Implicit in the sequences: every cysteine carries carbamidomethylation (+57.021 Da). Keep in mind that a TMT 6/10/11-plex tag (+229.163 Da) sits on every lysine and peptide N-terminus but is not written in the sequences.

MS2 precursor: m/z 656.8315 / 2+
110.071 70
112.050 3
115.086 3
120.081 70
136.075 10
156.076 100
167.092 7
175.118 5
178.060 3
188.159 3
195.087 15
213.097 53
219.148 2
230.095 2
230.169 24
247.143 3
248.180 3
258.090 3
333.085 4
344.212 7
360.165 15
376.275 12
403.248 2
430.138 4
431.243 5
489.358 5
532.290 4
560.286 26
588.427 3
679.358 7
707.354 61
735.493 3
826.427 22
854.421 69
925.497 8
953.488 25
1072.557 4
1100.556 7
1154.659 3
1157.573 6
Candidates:
* NSEFFVFGH, 0.99
Modifications: only the fixed ones; Chemical formula: C60[13C]4H86N13[15N]O16; Theoretical neutral mass: 1311.6451 Da; Intensity explained: 89%; Source protein: Uncharacterized protein (NEMVEDRAFT_v1g245671, A7SJH9); Location: 49-57; Taxon: Nematostella vectensis; Precursor neutral mass: 1311.648 Da; Order not fixed by the main ion series: none
Annotated peaks:
156.076	y1
120.081	imm. F
110.071	imm. H
854.421	b5
707.354	b4
213.097	y2
560.286	b3
953.488	b6
230.169	whole tag
826.427	a5
360.165	y3
195.087	y2-H2O
925.497	a6
679.358	a4
344.212	b1
1100.556	b7
1157.573	b8
431.243	b2
532.290	a3
1072.557	a7
247.143	FV internal
219.148	FV-CO internal
403.248	a2

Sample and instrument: The sample comes from Nematostella vectensis. Recorded for this sample: material: decellularized mesoglea (extracellular matrix). The peptides result from digestion with trypsin. MS instrument: Q Exactive.